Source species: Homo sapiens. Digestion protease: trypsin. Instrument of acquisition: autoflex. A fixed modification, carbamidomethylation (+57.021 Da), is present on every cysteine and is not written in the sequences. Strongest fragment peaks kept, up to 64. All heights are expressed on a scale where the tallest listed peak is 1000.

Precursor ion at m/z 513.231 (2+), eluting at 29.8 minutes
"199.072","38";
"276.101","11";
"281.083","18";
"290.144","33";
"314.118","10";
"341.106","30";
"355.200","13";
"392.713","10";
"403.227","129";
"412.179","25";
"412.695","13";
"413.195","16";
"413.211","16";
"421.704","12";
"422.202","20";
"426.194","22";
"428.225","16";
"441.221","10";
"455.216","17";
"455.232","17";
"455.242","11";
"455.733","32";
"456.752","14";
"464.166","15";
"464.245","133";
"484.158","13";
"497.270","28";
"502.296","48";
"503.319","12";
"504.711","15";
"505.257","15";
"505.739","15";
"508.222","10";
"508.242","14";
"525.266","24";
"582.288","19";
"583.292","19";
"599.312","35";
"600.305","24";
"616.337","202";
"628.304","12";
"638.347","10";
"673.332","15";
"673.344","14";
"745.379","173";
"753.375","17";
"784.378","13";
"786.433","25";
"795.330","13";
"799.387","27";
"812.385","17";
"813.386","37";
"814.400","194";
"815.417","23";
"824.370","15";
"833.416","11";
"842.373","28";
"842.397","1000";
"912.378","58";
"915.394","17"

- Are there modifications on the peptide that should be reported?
  Yes, it carries phosphorylation on S2.

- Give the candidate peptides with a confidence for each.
  LS[+79.9663]ENVIDR (very strong)

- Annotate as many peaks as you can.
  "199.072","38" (?);
"276.101","11" (?);
"281.083","18" (?);
"290.144","33" (y2);
"314.118","10" (?);
"341.106","30" (?);
"355.200","13" (?);
"392.713","10" (?);
"403.227","129" (y3);
"412.179","25" (?);
"412.695","13" (?);
"413.195","16" (?);
"413.211","16" (?);
"421.704","12" (?);
"422.202","20" (?);
"426.194","22" (b4-H3PO4);
"428.225","16" (?);
"441.221","10" (?);
"455.216","17" (?);
"455.232","17" (?);
"455.242","11" (?);
"455.733","32" (?);
"456.752","14" (?);
"464.166","15" (?);
"464.245","133" (precursor-H3PO4++);
"484.158","13" (?);
"497.270","28" (?);
"502.296","48" (y4);
"503.319","12" (?);
"504.711","15" (?);
"505.257","15" (?);
"505.739","15" (?);
"508.222","10" (?);
"508.242","14" (?);
"525.266","24" (b5-H3PO4);
"582.288","19" (?);
"583.292","19" (?);
"599.312","35" (y5-NH3);
"600.305","24" (?);
"616.337","202" (y5);
"628.304","12" (?);
"638.347","10" (b6-H3PO4);
"673.332","15" (?);
"673.344","14" (?);
"745.379","173" (y6);
"753.375","17" (b7-H3PO4);
"784.378","13" (?);
"786.433","25" (?);
"795.330","13" (?);
"799.387","27" (?);
"812.385","17" (?);
"813.386","37" (?);
"814.400","194" (y7-H3PO4);
"815.417","23" (?);
"824.370","15" (?);
"833.416","11" (?);
"842.373","28" (?);
"842.397","1000" (?);
"912.378","58" (y7);
"915.394","17" (?)

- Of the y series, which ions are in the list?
  y2, y3, y4, y5, y6 and y7.

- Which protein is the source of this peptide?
  MICOS complex subunit MIC19 (CHCHD3, Q9NX63), residues 28 to 35.

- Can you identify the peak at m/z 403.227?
  That peak, m/z 403.227, is y3: the last 3 residues (IDR), charge 1+.

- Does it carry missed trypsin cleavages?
  No missed cleavages.